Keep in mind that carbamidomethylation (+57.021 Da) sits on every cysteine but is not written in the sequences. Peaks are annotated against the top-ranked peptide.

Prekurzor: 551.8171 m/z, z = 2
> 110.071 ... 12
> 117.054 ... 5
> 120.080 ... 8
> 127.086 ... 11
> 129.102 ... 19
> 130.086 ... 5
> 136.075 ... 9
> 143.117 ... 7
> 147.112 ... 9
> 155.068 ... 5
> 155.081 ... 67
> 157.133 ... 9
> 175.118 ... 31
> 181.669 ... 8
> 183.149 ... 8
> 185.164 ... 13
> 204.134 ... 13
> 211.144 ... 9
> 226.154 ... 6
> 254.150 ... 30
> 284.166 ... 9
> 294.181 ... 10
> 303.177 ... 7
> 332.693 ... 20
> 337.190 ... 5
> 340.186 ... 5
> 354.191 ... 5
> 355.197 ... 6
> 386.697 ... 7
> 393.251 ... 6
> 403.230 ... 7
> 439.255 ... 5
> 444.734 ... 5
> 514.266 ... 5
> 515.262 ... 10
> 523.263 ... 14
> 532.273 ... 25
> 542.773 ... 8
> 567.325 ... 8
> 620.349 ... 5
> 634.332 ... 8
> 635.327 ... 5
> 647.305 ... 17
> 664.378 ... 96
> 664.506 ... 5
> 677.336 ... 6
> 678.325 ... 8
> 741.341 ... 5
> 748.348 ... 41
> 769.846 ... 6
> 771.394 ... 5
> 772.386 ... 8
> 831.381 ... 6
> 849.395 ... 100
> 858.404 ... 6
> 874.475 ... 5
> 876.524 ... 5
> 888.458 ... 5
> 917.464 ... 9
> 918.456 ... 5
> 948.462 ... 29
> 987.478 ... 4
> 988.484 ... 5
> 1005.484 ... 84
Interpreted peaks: y1 = 175.118 | y5++ = 284.166 | y6++ = 332.693 | b3 = 340.186 | b4 = 439.255 | y5 = 567.325 | y6 = 664.378 | y8 = 876.524
Likeliest peptide: EPLVPPPTPR
Estimated confidence: confident
Molecular formula: C51H83N13O14; Theoretical neutral mass: 1101.6182 Da; Error: +1.3 ppm; Protein match: Conserved protein (Rv3040c, O53287); Position in protein: 6-15; Observed mass: 1101.620 Da; Order taken from the database: E1-P2, P6-P9

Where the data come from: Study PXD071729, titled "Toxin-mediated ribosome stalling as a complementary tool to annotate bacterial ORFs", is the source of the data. Derived from Mycobacterium tuberculosis H37Rv. Proteolysis: trypsin. The experiment used Orbitrap Eclipse as its mass spectrometer.